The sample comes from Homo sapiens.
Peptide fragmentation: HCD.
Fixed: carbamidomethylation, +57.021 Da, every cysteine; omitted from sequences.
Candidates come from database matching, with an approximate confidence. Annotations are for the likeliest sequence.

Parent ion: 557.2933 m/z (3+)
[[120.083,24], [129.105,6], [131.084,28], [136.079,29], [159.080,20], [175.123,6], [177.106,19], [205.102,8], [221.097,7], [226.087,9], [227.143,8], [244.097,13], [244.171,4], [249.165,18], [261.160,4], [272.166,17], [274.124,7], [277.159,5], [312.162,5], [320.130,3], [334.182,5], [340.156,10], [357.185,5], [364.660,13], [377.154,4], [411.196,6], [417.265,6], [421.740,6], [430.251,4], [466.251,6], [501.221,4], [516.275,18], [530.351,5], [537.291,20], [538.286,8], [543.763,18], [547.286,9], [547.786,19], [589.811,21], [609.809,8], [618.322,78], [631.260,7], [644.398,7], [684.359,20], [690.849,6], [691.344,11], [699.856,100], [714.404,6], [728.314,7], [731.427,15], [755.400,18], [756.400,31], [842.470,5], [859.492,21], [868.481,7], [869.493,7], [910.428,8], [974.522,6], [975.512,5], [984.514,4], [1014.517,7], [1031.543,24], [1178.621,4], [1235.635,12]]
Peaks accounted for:
* 699.856 = y(12)(2+)
* 618.322 = y(11)(2+)
* 756.400 = y(13)(2+)
* 136.079 = immonium Y
* 120.083 = immonium F
* 1031.543 = y(9)
* 589.811 = y(10)(2+)
* 859.492 = y(7)
* 516.275 = y(9)(2+)
* 731.427 = y(6)
* 1235.635 = y(11)
* 691.344 = y(12)-17(2+)
* 609.809 = y(11)-17(2+)
* 644.398 = y(5)
* 1014.517 = y(9)-17
* 974.522 = y(8)
* 690.849 = y(12)-18(2+)
* 714.404 = y(6)-17
* 421.740 = y(7)-17(2+)
* 842.470 = y(7)-17
* 1178.621 = y(10)
* 430.251 = y(7)(2+)
Proposed peptide: SAIYGFGDQSN[+0.9840]LRKL
How sure: firm
Modified residues: deamidation on N11; Elemental formula: C74H116N20O24; Theoretical neutral mass: 1668.8471 Da; Backbone bonds with an ion: 9 of 14; Observed mass: 1668.858 Da